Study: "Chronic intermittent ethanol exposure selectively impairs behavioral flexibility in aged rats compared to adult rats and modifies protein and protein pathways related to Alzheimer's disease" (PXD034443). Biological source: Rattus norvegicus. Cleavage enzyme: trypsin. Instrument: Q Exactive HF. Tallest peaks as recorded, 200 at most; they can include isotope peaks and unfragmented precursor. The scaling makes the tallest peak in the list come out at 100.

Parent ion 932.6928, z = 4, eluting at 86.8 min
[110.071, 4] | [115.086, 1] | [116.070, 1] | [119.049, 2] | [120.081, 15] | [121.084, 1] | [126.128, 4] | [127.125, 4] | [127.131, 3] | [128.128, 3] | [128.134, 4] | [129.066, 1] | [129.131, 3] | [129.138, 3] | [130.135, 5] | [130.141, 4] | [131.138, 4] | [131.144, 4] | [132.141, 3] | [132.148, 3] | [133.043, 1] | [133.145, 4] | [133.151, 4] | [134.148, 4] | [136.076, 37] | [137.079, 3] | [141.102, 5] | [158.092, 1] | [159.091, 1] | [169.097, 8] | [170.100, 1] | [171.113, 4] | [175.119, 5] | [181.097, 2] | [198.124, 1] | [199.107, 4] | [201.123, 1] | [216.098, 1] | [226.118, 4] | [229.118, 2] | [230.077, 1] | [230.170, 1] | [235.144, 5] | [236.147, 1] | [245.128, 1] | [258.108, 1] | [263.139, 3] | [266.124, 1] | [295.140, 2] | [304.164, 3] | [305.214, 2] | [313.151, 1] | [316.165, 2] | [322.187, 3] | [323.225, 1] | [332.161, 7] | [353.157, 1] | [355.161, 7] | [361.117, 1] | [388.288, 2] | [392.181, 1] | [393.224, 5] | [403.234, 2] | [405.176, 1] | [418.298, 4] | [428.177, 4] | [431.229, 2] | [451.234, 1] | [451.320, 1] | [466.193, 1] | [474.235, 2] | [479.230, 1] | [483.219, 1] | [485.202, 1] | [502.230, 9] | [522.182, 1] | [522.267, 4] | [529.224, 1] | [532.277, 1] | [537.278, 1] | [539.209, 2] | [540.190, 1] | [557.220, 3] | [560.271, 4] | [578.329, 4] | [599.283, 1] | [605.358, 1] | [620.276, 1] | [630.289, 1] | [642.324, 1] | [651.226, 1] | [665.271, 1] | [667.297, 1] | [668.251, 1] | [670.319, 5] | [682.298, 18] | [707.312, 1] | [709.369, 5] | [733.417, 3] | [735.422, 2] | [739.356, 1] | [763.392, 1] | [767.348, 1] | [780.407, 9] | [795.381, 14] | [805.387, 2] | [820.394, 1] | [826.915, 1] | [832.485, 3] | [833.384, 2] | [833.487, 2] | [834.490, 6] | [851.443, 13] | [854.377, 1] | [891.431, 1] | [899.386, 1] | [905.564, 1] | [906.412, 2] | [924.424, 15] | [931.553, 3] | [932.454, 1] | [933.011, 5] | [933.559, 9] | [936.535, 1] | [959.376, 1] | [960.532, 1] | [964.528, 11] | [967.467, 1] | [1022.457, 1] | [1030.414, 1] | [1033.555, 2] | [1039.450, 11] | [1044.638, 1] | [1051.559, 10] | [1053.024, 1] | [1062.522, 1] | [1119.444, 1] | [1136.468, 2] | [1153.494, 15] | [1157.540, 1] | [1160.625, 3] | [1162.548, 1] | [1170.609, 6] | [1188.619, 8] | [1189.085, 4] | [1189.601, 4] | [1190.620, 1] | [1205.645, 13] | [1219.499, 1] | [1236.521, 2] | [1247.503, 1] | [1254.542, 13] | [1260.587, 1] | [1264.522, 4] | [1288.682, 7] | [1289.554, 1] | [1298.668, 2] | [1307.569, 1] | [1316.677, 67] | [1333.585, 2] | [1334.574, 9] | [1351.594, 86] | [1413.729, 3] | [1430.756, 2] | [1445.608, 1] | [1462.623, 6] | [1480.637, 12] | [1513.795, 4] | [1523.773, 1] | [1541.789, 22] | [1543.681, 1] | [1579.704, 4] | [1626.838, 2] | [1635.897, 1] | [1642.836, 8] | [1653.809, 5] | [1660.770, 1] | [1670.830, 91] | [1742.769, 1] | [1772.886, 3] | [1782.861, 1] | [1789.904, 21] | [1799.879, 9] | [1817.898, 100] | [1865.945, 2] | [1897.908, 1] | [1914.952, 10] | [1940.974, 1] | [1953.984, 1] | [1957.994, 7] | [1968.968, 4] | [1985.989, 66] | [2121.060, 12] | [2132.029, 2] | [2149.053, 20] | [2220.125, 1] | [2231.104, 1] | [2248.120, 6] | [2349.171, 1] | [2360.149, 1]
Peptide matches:
1) [TMTpro]-LC[Carbamidomethyl]MAALSHQPQEFPAYVEPTNDEIC[Carbamidomethyl]EAFR 0.99
Modifications: a TMTpro tag on the N-terminus, carbamidomethylation on C2 and carbamidomethylation on C25; Elemental formula: C157[13C]7H248N40[15N]2O51S3; Monoisotopic mass: 3726.7441 Da; Precursor error: -0.5 ppm; Intensity explained: 89%; Bonds covered: 28 of 28; Species: Rattus norvegicus; Neutral mass: 3726.742 Da; Stretches of unproven order: none
Assignments:
110.071	imm H
120.081	imm F
121.084	imm F M+1
126.128	tag reporter
127.125	tag reporter
127.131	tag reporter
128.128	tag reporter
128.134	tag reporter
129.131	tag reporter
129.138	tag reporter
130.135	tag reporter
130.141	tag reporter
131.138	tag reporter
131.144	tag reporter
132.141	tag reporter
132.148	tag reporter
133.043	imm C(cam)
133.145	tag reporter
133.151	tag reporter
134.148	tag reporter
136.076	imm Y
137.079	imm Y M+1
141.102	int PA-CO
158.092	y1-NH3
169.097	int PA
170.100	int PA M+1
171.113	int PT-CO
175.119	y1
181.097	int PT-H2O
198.124	int QP-CO
199.107	int PT
201.123	int LS
216.098	int TN
226.118	int QP
229.118	int VE
230.077	int ND
235.144	int YV-CO
236.147	int YV-CO M+1
245.128	int FP
258.108	int QE
263.139	int YV
266.124	int HQ
295.140	int PTN-H2O
305.214	tag ion
313.151	int PTN
316.165	int FPA
322.187	y2
332.161	int PAY
353.157	int SHQ
355.161	int PQE
361.117	int C[Carbamidomethyl]EA
392.181	int YVE
393.224	y3
405.176	int QEF
418.298	b1
428.177	int PTND
431.229	int PAYV
479.230	int FPAY
483.219	int QPQE
502.230	int PQEF
522.267	y4
557.220	int PTNDE
560.271	int PAYVE
578.329	b2
599.283	int PQEFP
665.271	y5-NH3
667.297	y11-H2O^2+
670.319	int PQEFPA
682.298	y5
709.369	b3
780.407	b4
795.381	y6
826.915	b12-H2O^2+
851.443	b5
906.412	y7-H2O
924.424	y7
936.535	a6
964.528	b6
1033.555	b7-H2O
1039.450	y8
1051.559	b7
1136.468	y9-NH3
1153.494	y9
1160.625	a8
1170.609	b8-H2O
1188.619	b8
1189.085	b18^2+
1236.521	y10-H2O
1254.542	y10
1288.682	a9
1298.668	b9-H2O
1316.677	b9
1333.585	y11-H2O
1334.574	y11-NH3
1351.594	y11
1413.729	b10
1462.623	y12-H2O
1480.637	y12
1513.795	a11
1523.773	b11-H2O
1541.789	b11
1579.704	y13
1642.836	a12
1653.809	b12-NH3
1670.830	b12
1742.769	y14
1789.904	a13
1799.879	b13-H2O
1817.898	b13
1914.952	b14
1957.994	a15
1968.968	b15-NH3
1985.989	b15
2121.060	a16
2132.029	b16-NH3
2149.053	b16
2220.125	a17
2231.104	b17-NH3
2248.120	b17
2360.149	b18-NH3